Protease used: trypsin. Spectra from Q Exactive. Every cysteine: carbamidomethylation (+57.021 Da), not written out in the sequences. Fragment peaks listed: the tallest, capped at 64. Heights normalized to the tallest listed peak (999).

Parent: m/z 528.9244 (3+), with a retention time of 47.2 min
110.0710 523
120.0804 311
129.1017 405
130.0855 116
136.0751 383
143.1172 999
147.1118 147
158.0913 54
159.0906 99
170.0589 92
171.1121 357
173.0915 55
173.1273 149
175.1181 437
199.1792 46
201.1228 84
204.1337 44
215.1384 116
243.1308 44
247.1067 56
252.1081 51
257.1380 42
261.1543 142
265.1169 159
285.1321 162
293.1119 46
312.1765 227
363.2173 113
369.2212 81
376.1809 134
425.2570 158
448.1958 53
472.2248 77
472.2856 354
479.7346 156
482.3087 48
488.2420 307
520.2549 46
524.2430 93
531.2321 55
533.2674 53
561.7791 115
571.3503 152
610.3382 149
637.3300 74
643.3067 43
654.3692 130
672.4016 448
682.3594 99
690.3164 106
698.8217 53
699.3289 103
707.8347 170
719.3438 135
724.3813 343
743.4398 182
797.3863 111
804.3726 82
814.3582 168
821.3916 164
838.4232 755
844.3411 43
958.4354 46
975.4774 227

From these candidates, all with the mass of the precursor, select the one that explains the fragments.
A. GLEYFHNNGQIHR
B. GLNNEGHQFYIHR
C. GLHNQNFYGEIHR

A, namely GLEYFHNNGQIHR. The matched b and y ions number 12 for A, 5 for B and 5 for C.

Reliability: very high, 99%
Peak assignments:
  175.1181 y1
  312.1765 y2
  425.2570 y3
  610.3382 y5
  724.3813 y6
  838.4232 y7
  975.4774 y8
  488.2420 y8++
  561.7791 y9++
  643.3067 y10++
  707.8347 y11++
  472.2248 y11+++
  171.1121 b2
  158.0913 y1-NH3
  821.3916 y7-NH3
  479.7346 y8-NH3++
  698.8217 y11-H2O++
  143.1172 a2
  215.1384 internal-LE-CO
  243.1308 internal-LE
  252.1081 internal-HN
  257.1380 internal-FH-CO
  265.1169 internal-EY-CO
  285.1321 internal-FH
  293.1119 internal-EY
  448.1958 internal-YFH
  110.0710 Imm-H
  120.0804 Imm-F
  136.0751 Imm-Y